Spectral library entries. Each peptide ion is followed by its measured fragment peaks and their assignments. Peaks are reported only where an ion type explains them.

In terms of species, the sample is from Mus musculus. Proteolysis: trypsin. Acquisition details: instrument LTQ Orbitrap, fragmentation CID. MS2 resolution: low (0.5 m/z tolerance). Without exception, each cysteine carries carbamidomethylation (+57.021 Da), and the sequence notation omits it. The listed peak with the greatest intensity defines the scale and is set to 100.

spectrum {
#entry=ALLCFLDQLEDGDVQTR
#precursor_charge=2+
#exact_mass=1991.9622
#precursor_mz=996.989
m/z;intensity [%];ion
404.47;49;y3
503.45;39;y4
675.52;52;y6
676.53;20;y6 M+1
718.60;30;b6
790.54;77;y7
791.59;23;y7 M+1
833.65;25;b7
848.72;40;y14^2
905.20;25;y15^2
919.54;93;y8
920.62;33;y8 M+1
961.59;100;b8
962.51;54;b8 M+1
1032.59;75;y9
1033.63;36;y9 M+1
1074.61;63;b9
1075.62;45;b9 M+1
1203.74;41;b10
1204.70;30;b10 M+1
1275.65;70;y11
1276.72;35;y11 M+1
1318.64;26;b11
1319.75;21;b11 M+1
1388.71;26;y12
1490.70;37;b13
1491.75;27;b13 M+1
1571.81;19;b14-H2O
1589.86;38;b14
1590.74;31;b14 M+1
}
P(correct): 0.99

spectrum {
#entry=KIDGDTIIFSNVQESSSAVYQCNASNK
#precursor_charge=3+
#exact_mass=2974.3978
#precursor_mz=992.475
m/z;intensity [%];ion
693.35;84;y6
743.60;38;b7
821.53;83;y7
822.52;30;y7 M+1
856.66;41;b8
911.40;38;b17^2
947.01;42;b18^2
984.49;34;y8
1060.81;56;y19^2
1078.20;51;b20^2
1083.63;84;y9
1084.65;34;y9 M+1
1117.25;45;y20^2
1142.40;74;b21^2
1222.29;34;b22^2
1279.39;38;b23^2
1281.60;52;y23^2
1314.88;100;b24^2
1406.34;28;b26-H2O^2
1415.42;61;b26^2
}
P(correct): 0.99

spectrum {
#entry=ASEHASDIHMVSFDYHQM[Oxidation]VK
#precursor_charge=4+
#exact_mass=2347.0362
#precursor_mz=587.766
m/z;intensity [%];ion
411.47;28;y6^2
513.34;9;y12^3
551.26;100;y13^3
698.38;26;b7
699.45;7;b7 M+1
700.82;10;y11^2
701.62;12;b18^3
764.62;32;b14^2
}
P(correct): 0.95

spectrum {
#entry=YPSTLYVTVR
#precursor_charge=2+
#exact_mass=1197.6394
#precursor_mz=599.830
m/z;intensity [%];ion
233.18;12;a2
261.22;13;b2
375.47;17;y3
431.30;9;b4-H2O
474.47;31;y4
518.52;100;y9^2
562.40;19;b5
591.08;80;precursor-H2O^2
637.44;72;y5
638.51;25;y5 M+1
725.60;7;b6
750.66;42;y6
751.66;16;y6 M+1
851.62;23;y7
852.68;10;y7 M+1
920.69;15;y8-H2O
938.68;65;y8
939.65;34;y8 M+1
1035.77;8;y9
}
P(correct): 0.99